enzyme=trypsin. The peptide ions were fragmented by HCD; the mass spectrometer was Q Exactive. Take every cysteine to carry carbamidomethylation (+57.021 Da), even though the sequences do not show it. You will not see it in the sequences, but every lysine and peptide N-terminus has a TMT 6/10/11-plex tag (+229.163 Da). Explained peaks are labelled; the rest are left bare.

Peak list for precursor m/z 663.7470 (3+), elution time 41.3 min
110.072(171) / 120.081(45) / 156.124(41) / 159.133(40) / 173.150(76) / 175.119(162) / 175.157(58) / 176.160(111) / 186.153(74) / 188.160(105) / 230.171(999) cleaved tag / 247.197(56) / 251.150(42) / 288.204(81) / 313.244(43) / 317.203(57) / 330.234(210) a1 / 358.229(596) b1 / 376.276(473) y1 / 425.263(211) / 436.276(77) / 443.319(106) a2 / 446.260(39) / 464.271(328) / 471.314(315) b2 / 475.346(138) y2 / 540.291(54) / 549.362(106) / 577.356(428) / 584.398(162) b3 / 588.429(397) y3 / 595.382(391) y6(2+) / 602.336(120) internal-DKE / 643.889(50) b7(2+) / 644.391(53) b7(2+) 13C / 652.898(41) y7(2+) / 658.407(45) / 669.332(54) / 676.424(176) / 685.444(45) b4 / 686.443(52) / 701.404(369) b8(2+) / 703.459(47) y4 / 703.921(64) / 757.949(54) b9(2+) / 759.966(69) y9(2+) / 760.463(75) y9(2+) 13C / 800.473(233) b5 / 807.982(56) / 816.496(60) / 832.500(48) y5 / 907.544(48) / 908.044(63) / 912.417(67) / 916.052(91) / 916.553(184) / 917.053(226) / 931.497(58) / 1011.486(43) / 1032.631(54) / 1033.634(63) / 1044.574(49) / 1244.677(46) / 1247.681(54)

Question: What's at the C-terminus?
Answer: Lysine (K)

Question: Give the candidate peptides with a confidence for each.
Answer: QIITDKEDLVK
Reliability: 99%